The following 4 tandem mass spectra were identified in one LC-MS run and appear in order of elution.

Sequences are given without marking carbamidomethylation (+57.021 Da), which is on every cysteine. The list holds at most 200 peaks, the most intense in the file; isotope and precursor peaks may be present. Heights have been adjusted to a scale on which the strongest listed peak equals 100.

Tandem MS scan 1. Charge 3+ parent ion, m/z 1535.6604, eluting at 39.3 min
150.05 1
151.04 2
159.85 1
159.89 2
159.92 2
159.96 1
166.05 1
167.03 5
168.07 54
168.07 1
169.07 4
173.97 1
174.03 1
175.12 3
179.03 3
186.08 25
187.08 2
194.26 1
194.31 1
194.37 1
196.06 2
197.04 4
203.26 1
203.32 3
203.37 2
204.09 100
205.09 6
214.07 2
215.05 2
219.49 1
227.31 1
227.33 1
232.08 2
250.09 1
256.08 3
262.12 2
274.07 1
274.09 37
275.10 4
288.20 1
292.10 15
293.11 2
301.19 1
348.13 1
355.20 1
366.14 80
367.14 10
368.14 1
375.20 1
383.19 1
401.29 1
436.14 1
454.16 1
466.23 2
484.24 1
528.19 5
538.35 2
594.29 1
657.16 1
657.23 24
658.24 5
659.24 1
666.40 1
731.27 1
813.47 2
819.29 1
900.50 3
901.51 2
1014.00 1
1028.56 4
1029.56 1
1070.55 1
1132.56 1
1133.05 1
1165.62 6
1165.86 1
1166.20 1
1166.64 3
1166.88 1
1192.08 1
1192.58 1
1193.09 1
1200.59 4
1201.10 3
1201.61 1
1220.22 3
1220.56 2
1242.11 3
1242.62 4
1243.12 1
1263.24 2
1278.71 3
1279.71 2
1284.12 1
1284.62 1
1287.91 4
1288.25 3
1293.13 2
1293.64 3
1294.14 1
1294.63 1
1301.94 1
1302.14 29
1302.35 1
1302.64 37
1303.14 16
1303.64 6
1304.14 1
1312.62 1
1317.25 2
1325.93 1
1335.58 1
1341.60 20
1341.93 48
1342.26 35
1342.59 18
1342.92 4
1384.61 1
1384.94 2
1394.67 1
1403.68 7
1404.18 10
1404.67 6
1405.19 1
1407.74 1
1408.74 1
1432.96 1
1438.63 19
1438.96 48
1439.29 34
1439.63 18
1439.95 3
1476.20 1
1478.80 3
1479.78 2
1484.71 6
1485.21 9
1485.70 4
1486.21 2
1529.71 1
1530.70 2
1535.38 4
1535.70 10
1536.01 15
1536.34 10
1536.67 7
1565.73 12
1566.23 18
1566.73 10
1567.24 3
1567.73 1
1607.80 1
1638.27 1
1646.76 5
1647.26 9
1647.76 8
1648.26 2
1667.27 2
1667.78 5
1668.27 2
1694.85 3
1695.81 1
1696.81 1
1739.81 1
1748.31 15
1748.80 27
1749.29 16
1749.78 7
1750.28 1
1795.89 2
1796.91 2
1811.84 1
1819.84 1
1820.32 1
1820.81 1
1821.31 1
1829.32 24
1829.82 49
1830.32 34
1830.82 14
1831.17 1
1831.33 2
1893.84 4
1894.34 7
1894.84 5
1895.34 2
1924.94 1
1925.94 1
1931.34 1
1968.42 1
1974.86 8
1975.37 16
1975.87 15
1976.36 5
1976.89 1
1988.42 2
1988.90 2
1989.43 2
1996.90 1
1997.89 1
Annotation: 168.07 (oxonium HexNAc-2H2O), 169.07 (oxonium HexNAc-2H2O isotope), 175.12 (y1), 186.08 (oxonium HexNAc-H2O), 187.08 (oxonium HexNAc-H2O isotope), 204.09 (oxonium HexNAc), 205.09 (oxonium HexNAc isotope), 262.12 (b2), 274.09 (oxonium NeuAc-H2O), 275.10 (oxonium NeuAc-H2O isotope), 288.20 (y2), 292.10 (oxonium NeuAc), 293.11 (oxonium NeuAc isotope), 366.14 (oxonium HexHexNAc), 367.14 (oxonium HexHexNAc isotope), 375.20 (b3), 528.19 (oxonium Hex2HexNAc), 538.35 (y4), 657.23 (oxonium HexHexNAcNeuAc), 658.24 (oxonium HexHexNAcNeuAc isotope), 659.24 (oxonium HexHexNAcNeuAc 2nd isotope), 666.40 (y5), 813.47 (y6), 900.50 (y7), 901.51 (y7 isotope), 1028.56 (y8), 1029.56 (y8 isotope), 1165.62 (y9), 1200.59 (Y0 2+), 1201.10 (Y0 2+ isotope), 1201.61 (Y0 2+ 2nd isotope), 1278.71 (y10), 1279.71 (y10 isotope), 1302.14 (Y1 2+), 1302.64 (Y1 2+ isotope), 1303.14 (Y1 2+ 2nd isotope), 1303.64 (Y1 2+ 3rd isotope), 1403.68 (Y2 2+), 1404.18 (Y2 2+ isotope), 1404.67 (Y2 2+ 2nd isotope), 1405.19 (Y2 2+ 3rd isotope), 1407.74 (y11), 1408.74 (y11 isotope), 1478.80 (y12), 1484.71 (Y3 2+), 1485.21 (Y3 2+ isotope), 1485.70 (Y3 2+ 2nd isotope), 1486.21 (Y3 2+ 3rd isotope), 1565.73 (Y4 2+), 1566.23 (Y4 2+ isotope), 1566.73 (Y4 2+ 2nd isotope), 1567.24 (Y4 2+ 3rd isotope), 1646.76 (Y5 2+), 1647.26 (Y5 2+ isotope), 1647.76 (Y5 2+ 2nd isotope), 1648.26 (Y5 2+ 3rd isotope), 1694.85 (y14), 1795.89 (y15), 1924.94 (y16), 1925.94 (y16 isotope)
Rank 1: FN[Glycan:HexNAc4Hex5NeuAc2]LTETSEAEIHQSFQHLLR - fairly confident
Precursor error: -0.0 ppm; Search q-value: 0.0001

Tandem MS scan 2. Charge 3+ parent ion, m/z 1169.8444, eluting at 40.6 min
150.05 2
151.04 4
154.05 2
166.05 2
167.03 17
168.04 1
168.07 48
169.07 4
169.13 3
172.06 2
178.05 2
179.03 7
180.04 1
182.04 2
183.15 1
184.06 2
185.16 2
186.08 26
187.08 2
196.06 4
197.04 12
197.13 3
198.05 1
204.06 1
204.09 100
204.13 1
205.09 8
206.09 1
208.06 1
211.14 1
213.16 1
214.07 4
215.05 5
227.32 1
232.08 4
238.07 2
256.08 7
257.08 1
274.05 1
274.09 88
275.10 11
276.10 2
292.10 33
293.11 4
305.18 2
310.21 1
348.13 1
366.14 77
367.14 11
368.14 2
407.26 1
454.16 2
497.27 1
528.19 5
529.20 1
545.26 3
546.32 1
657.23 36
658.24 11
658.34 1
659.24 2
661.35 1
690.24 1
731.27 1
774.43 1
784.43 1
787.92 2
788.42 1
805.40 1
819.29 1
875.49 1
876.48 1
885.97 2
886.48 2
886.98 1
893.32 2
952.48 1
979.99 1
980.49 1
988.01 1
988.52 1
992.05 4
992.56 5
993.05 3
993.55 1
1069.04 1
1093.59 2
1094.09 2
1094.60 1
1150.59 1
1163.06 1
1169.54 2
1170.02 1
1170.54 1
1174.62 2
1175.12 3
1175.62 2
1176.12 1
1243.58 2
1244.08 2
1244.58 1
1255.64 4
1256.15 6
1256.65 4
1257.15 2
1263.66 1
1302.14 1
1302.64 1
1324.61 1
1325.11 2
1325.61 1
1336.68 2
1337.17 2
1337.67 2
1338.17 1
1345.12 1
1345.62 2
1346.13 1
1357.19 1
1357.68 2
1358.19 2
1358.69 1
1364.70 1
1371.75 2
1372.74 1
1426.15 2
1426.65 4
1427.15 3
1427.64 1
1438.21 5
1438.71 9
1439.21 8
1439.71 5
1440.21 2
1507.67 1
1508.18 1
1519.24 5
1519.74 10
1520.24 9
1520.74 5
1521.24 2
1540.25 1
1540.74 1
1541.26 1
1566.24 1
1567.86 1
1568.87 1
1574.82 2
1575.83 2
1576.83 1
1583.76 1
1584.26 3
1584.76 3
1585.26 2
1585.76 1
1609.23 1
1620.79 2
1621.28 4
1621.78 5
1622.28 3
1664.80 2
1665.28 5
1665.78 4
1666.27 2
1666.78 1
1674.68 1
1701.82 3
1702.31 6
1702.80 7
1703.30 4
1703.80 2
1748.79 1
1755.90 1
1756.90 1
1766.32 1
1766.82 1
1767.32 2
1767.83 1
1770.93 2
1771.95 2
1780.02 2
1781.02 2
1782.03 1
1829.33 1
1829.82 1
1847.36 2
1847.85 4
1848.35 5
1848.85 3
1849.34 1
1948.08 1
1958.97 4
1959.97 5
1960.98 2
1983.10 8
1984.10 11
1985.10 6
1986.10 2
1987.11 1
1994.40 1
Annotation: 168.07 (oxonium HexNAc-2H2O), 169.07 (oxonium HexNAc-2H2O isotope), 183.15 (int. LP-CO), 186.08 (oxonium HexNAc-H2O), 187.08 (oxonium HexNAc-H2O isotope), 204.09 (oxonium HexNAc), 204.13 (y2), 205.09 (oxonium HexNAc isotope), 206.09 (oxonium HexNAc 2nd isotope), 211.14 (int. LP), 274.09 (oxonium NeuAc-H2O), 275.10 (oxonium NeuAc-H2O isotope), 276.10 (oxonium NeuAc-H2O 2nd isotope), 292.10 (oxonium NeuAc), 293.11 (oxonium NeuAc isotope), 366.14 (oxonium HexHexNAc), 367.14 (oxonium HexHexNAc isotope), 368.14 (oxonium HexHexNAc 2nd isotope), 528.19 (oxonium Hex2HexNAc), 529.20 (oxonium Hex2HexNAc isotope), 545.26 (y5), 657.23 (oxonium HexHexNAcNeuAc), 658.24 (oxonium HexHexNAcNeuAc isotope), 659.24 (oxonium HexHexNAcNeuAc 2nd isotope), 787.92 (y15-H2O 2+), 788.42 (y15-H2O 2+ isotope), 952.48 (y8), 1243.58 (Y4 2+), 1244.08 (Y4 2+ isotope), 1244.58 (Y4 2+ 2nd isotope), 1324.61 (Y5 2+), 1325.11 (Y5 2+ isotope), 1325.61 (Y5 2+ 2nd isotope), 1574.82 (y15-H2O), 1575.83 (y15-H2O isotope), 1576.83 (y15-H2O 2nd isotope), 1958.97 (Y1), 1959.97 (Y1 isotope), 1960.98 (Y1 2nd isotope)
Rank 1: YLGN[Glycan:HexNAc4Hex4NeuAc1]ATAIFFLPDEGK - fairly confident
Precursor error: -0.2 ppm; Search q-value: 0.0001

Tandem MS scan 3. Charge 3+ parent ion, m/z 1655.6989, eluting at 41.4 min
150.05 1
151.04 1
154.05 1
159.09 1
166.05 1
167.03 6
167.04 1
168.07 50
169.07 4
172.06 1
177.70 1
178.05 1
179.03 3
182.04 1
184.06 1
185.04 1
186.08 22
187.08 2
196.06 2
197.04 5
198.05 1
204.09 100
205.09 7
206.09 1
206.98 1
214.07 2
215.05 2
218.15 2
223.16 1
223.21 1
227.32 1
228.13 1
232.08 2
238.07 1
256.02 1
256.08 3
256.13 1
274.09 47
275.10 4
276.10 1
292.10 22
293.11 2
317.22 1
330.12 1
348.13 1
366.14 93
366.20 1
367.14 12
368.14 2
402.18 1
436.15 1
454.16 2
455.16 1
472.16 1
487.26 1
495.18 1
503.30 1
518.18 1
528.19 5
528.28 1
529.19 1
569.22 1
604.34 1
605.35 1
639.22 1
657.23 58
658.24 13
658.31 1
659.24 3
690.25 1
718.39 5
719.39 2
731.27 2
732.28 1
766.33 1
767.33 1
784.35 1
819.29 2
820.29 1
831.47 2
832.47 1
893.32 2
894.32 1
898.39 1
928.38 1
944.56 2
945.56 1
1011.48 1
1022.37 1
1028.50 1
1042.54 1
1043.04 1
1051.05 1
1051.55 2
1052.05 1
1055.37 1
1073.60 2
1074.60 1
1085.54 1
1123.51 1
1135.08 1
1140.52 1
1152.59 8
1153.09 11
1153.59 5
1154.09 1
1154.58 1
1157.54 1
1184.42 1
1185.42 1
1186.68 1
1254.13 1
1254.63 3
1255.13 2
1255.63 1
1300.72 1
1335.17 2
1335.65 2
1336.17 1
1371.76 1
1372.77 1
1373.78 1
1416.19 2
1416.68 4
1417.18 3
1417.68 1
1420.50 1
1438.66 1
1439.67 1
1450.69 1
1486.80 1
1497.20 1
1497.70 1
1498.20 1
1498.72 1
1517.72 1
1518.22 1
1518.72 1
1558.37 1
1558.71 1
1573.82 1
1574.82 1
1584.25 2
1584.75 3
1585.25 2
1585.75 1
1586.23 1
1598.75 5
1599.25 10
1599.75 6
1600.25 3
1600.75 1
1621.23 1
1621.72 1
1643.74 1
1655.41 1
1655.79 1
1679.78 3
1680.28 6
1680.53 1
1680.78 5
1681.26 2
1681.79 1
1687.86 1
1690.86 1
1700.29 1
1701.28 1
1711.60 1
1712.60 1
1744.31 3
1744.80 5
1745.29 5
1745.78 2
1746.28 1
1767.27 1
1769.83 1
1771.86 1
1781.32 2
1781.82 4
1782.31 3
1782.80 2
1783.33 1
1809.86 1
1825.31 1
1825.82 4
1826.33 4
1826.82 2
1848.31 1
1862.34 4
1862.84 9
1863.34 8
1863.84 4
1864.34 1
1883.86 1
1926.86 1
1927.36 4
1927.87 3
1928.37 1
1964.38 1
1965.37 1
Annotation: 159.09 (W immonium), 168.07 (oxonium HexNAc-2H2O), 169.07 (oxonium HexNAc-2H2O isotope), 186.08 (oxonium HexNAc-H2O), 187.08 (oxonium HexNAc-H2O isotope), 204.09 (oxonium HexNAc), 205.09 (oxonium HexNAc isotope), 206.09 (oxonium HexNAc 2nd isotope), 218.15 (y2), 228.13 (int. NL), 366.14 (oxonium HexHexNAc), 367.14 (oxonium HexHexNAc isotope), 368.14 (oxonium HexHexNAc 2nd isotope), 402.18 (int. NTW), 503.30 (y4), 528.19 (oxonium Hex2HexNAc), 529.19 (oxonium Hex2HexNAc isotope), 604.34 (y5), 605.35 (y5 isotope), 718.39 (y6), 719.39 (y6 isotope), 831.47 (y7), 832.47 (y7 isotope), 944.56 (y8), 945.56 (y8 isotope), 1051.05 (Y0 2+), 1051.55 (Y0 2+ isotope), 1052.05 (Y0 2+ 2nd isotope), 1073.60 (y9), 1074.60 (y9 isotope), 1152.59 (Y1 2+), 1153.09 (Y1 2+ isotope), 1153.59 (Y1 2+ 2nd isotope), 1154.09 (Y1 2+ 3rd isotope), 1186.68 (y10), 1254.13 (Y2 2+), 1254.63 (Y2 2+ isotope), 1255.13 (Y2 2+ 2nd isotope), 1255.63 (Y2 2+ 3rd isotope), 1371.76 (y12), 1372.77 (y12 isotope), 1373.78 (y12 2nd isotope), 1416.19 (Y4 2+), 1573.82 (y14), 1574.82 (y14 isotope)
Rank 1: VLSNNSDANLELINTWVAK with an N-glycan of about 2864 Da, composition not settled - fairly confident

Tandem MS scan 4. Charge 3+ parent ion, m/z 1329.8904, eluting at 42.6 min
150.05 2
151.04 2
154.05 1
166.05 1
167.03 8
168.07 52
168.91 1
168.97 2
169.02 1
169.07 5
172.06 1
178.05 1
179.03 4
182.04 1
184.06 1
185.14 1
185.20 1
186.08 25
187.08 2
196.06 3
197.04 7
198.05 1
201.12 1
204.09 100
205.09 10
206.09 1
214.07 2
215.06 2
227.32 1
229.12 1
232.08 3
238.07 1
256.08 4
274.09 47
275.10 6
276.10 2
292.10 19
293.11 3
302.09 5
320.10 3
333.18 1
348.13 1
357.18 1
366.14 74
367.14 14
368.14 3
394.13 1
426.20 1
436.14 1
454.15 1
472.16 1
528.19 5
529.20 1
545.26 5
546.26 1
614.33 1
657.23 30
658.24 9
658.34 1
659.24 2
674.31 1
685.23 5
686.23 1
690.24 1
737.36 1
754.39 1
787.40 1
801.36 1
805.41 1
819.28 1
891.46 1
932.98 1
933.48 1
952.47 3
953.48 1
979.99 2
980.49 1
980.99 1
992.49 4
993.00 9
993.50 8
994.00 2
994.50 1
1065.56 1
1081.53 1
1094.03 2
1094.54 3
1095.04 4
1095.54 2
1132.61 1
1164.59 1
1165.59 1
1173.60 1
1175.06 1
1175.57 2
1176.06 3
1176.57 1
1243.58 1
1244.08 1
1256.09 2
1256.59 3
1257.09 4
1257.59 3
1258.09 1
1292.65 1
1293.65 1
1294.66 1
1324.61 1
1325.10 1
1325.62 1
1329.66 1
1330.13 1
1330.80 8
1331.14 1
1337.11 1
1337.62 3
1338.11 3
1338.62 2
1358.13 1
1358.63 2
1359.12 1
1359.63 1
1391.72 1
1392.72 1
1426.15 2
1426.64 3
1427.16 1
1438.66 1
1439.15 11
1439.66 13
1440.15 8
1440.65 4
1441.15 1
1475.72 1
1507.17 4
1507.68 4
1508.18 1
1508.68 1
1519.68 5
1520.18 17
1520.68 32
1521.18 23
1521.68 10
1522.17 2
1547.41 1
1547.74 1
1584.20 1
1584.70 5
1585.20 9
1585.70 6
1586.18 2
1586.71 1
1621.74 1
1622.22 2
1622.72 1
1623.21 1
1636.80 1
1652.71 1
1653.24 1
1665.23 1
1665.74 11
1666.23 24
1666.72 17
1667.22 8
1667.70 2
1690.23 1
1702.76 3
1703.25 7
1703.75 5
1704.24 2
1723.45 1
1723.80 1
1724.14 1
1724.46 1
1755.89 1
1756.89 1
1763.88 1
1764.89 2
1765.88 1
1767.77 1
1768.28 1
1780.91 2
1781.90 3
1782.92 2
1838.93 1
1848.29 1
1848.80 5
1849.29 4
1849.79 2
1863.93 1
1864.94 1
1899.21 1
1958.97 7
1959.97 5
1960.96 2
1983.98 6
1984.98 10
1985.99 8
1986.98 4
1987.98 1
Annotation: 168.07 (oxonium HexNAc-2H2O), 186.08 (oxonium HexNAc-H2O), 187.08 (oxonium HexNAc-H2O isotope), 201.12 (int. SL), 204.09 (oxonium HexNAc), 205.09 (oxonium HexNAc isotope), 206.09 (oxonium HexNAc 2nd isotope), 229.12 (int. DI), 274.09 (oxonium NeuAc-H2O), 275.10 (oxonium NeuAc-H2O isotope), 276.10 (oxonium NeuAc-H2O 2nd isotope), 292.10 (oxonium NeuAc), 293.11 (oxonium NeuAc isotope), 357.18 (int. QVE), 366.14 (oxonium HexHexNAc), 367.14 (oxonium HexHexNAc isotope), 368.14 (oxonium HexHexNAc 2nd isotope), 528.19 (oxonium Hex2HexNAc), 529.20 (oxonium Hex2HexNAc isotope), 657.23 (oxonium HexHexNAcNeuAc), 658.24 (oxonium HexHexNAcNeuAc isotope), 659.24 (oxonium HexHexNAcNeuAc 2nd isotope), 737.36 (y6-NH3), 801.36 (b7), 992.49 (Y1 2+), 993.00 (Y1 2+ isotope), 993.50 (Y1 2+ 2nd isotope), 994.00 (Y1 2+ 3rd isotope), 1094.03 (Y2 2+), 1094.54 (Y2 2+ isotope), 1095.04 (Y2 2+ 2nd isotope), 1095.54 (Y2 2+ 3rd isotope), 1164.59 (b10), 1165.59 (b10 isotope), 1256.09 (Y4 2+), 1256.59 (Y4 2+ isotope), 1257.09 (Y4 2+ 2nd isotope), 1257.59 (Y4 2+ 3rd isotope), 1292.65 (b11), 1293.65 (b11 isotope), 1294.66 (b11 2nd isotope), 1391.72 (b12), 1392.72 (b12 isotope), 1780.91 (Y0), 1781.90 (Y0 isotope), 1782.92 (Y0 2nd isotope), 1983.98 (Y1), 1984.98 (Y1 isotope), 1985.99 (Y1 2nd isotope), 1986.98 (Y1 3rd isotope)
Rank 1: DLQSLEDILHQVENK carrying about 2205 Da of N-glycan of unsettled composition, taking the precursor as the M+2 isotope peak - fairly confident

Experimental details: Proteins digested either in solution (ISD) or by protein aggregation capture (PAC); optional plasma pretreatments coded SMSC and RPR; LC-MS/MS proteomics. Protease for the digest: trypsin. Fragment ions were generated by HCD.